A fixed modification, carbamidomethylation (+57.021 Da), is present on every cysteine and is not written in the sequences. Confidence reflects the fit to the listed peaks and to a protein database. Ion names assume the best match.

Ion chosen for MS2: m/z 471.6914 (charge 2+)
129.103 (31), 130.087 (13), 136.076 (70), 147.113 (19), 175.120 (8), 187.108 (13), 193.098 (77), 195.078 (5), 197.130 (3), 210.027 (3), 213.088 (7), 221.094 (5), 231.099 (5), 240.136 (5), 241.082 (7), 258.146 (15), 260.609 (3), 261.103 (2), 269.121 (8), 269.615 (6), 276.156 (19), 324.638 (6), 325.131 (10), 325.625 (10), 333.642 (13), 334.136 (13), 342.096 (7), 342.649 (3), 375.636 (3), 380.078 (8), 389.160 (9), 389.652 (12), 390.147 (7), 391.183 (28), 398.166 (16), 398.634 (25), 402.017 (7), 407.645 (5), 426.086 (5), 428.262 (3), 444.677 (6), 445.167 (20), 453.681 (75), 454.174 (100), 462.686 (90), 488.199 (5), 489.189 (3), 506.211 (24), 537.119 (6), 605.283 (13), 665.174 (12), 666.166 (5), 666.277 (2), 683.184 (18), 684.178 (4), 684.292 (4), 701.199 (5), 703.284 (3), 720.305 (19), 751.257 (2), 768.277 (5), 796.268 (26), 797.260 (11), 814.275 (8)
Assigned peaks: 147.113 y1+ | 684.292 y5+ | 342.649 y5++ | 426.086 b3+ | 683.184 b5+ | 796.268 b6+ | 129.103 y1-H2O+ | 130.087 y1-NH3+ | 666.277 y5-H2O+ | 333.642 y5-H2O++ | 334.136 y5-NH3++ | 398.166 y6-H2O++ | 241.082 b2-H2O+ | 537.119 b4-H2O+ | 665.174 b5-H2O+ | 666.166 b5-NH3+ | 231.099 a2+ | 768.277 a6+ | 462.686 precursor-H2O++
Top candidate: EEEEQLK, carrying a calcium ion in place of two protons (+37.947 Da) at an undetermined site
Confidence: 90%
Precursor neutral mass: 941.368 Da

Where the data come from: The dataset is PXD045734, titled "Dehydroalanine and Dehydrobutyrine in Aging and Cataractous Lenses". The analysed material came from Homo sapiens. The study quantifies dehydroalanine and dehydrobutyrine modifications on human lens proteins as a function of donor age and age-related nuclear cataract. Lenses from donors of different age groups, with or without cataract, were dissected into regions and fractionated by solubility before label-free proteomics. Protease for the digest: trypsin. Spectra were acquired by HCD fragmentation; the instrument was Q Exactive.